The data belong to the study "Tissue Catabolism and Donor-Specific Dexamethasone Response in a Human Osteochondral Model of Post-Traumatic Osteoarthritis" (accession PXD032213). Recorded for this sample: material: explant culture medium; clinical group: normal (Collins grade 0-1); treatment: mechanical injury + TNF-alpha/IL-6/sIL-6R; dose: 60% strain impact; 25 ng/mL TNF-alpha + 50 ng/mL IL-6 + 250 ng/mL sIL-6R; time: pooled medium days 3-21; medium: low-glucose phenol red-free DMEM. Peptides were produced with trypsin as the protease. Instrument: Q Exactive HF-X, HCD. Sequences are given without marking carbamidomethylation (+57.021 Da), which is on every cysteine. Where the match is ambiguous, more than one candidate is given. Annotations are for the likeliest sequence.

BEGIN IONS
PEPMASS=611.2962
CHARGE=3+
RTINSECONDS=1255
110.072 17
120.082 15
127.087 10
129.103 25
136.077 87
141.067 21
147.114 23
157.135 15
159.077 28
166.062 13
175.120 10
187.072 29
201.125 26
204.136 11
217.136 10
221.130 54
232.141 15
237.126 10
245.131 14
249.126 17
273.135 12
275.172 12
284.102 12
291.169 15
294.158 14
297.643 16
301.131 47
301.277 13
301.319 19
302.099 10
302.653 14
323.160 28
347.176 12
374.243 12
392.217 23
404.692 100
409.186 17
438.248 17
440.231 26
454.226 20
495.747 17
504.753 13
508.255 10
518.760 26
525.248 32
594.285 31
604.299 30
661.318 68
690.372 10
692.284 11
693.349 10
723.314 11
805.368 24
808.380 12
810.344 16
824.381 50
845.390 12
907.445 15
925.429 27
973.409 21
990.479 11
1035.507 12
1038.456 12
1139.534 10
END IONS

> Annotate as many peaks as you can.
{"y1 +K": 147.114, "y2 +G": 204.136, "y3 +S": 291.169, "y4 +T": 392.217, "y6 +PD": 604.299, "y6^2+": 302.653, "y7 +G": 661.318, "y8 +Y": 824.381, "y9 +T": 925.429, "y11 +DV": 1139.534, "b2 +YH": 301.131, "b5 +VGH": 594.285, "b5^2+": 297.643, "b6 +V": 693.349, "b6^2+": 347.176, "b7 +D": 808.380, "b7^2+": 404.692, "b8 +V": 907.445, "b8^2+": 454.226, "b9^2+ +T": 504.753, "y1-H2O": 129.103, "b9-H2O": 990.479, "b9-H2O^2+": 495.747, "a2": 273.135, "internal VT": 201.125, "internal HVG": 294.158, "internal GHVD": 409.186, "imm. H": 110.072, "imm. Y": 136.077}

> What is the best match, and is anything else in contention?
YHVGHVDVTYGPDTSGK, probability 99%